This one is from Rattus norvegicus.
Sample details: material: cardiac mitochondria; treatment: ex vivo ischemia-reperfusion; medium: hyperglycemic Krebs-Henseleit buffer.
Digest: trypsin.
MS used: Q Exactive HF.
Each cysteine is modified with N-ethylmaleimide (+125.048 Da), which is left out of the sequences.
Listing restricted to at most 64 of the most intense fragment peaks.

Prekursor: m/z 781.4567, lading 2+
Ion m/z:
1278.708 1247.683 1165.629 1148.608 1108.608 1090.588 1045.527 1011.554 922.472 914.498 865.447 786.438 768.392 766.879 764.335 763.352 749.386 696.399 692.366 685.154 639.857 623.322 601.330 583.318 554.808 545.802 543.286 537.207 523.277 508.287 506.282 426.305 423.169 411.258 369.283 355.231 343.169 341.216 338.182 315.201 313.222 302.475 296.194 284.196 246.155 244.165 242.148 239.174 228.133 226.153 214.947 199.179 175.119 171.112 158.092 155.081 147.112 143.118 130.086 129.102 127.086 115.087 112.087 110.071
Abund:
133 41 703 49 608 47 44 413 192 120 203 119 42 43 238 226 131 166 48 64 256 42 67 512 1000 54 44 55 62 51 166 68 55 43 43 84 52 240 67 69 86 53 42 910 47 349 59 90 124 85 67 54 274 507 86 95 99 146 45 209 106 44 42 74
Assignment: AVLLGPPGAGKGTQAPK, 99%
Precursor mass error: +0.0 ppm
Cleavages seen: 11 of 16
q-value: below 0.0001
Residues the ladder does not order: A1-V2, G8-A9, G10-K11, G12-Q14
Assigned peaks:
- int GP-CO, 127.086
- y(1)-H2O, 129.102
- y(1)-NH3, 130.086
- a(2), 143.118
- y(1), 147.112
- int GP, 155.081
- b(2), 171.112
- y(2)-H2O, 226.153
- y(2), 244.165
- b(3), 284.196
- y(3), 315.201
- y(11)++, 506.282
- int PPGAGK, 508.287
- y(12)-H2O++, 545.802
- y(12)++, 554.808
- y(13)++, 583.318
- y(6), 601.330
- y(14)++, 639.857
- y(15)++, 696.399
- y(8), 786.438
- y(10), 914.498
- y(11), 1011.554
- y(12)-H2O, 1090.588
- y(12), 1108.608
- y(13)-NH3, 1148.608
- y(13), 1165.629
- y(14), 1278.708